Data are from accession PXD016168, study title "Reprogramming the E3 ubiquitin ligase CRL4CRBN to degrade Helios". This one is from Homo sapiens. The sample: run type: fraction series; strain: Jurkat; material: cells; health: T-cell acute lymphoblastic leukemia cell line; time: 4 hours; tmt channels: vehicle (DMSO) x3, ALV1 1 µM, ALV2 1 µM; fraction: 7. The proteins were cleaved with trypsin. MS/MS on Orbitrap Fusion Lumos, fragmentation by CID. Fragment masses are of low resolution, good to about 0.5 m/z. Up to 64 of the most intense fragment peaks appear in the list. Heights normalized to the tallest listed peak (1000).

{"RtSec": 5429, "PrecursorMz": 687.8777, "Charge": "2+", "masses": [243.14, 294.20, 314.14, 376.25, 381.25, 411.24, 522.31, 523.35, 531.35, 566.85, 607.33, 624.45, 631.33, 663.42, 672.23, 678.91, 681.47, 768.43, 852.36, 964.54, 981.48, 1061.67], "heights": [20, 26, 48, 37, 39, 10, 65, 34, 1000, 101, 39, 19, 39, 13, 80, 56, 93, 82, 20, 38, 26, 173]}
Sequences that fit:
1. [Acetyl]-AEAPPVSGTFK[TMT6plex] | 0.99
Formula: C60[13C]4H100N13[15N]O19
Calculated monoisotopic mass: 1373.7394 Da
Error: +1.1 ppm
Intensity explained: 93%
Backbone bonds with an ion: 9 of 10
Protein: Transcriptional repressor NF-X1 (NFX1, Q12986)
Position in protein: 2-12
Measured neutral mass: 1373.741 Da
Order not shown by the fragments: P5-V6
Peaks accounted for:
mz,ion
376.25,y1
523.35,y2
624.45,y3
681.47,y4
768.43,y5
964.54,y7
1061.67,y8
531.35,y8++
566.85,y9++
631.33,y10++
243.14,b2
314.14,b3
411.24,b4
607.33,b6
852.36,b9
663.42,y4-H2O
522.31,y8-H2O++
981.48,b10-H2O
678.91,prec-H2O++